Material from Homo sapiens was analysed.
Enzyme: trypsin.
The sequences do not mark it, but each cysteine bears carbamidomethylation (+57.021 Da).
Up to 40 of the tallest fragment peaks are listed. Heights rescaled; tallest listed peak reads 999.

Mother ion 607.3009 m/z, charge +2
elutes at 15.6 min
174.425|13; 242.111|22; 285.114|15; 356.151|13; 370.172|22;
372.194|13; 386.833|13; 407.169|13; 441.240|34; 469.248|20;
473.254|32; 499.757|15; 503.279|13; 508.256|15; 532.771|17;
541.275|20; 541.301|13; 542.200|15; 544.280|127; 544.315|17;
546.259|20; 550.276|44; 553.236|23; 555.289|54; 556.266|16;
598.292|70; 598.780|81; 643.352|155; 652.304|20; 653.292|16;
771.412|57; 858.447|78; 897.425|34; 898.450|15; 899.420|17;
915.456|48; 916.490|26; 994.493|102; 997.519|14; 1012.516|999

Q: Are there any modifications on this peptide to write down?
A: None.

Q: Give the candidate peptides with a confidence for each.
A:
1. NSPGSQVASNPR, probability 0.99

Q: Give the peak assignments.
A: 242.111 int. SPG, 356.151 b4, 370.172 int. PGSQ, 473.254 y4, 541.275 y11-H2O++, 544.280 y5, 550.276 y11++, 553.236 b6-H2O, 598.292 p-H2O++, 598.780 p-NH3++, 643.352 y6, 652.304 b7-H2O, 653.292 b7-NH3, 771.412 y7, 858.447 y8, 898.450 y9-NH3, 915.456 y9, 994.493 y10-H2O, 1012.516 y10

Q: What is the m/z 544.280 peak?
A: For m/z 544.280, the assignment is y5: the last 5 residues (ASNPR), charge 1+.

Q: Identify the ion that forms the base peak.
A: Assignment for m/z 1012.516: y10, i.e. the last 10 residues (PGSQVASNPR), charge 1+.

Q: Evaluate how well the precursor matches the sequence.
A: Error +2.1 ppm vs. calculated m/z 607.2996.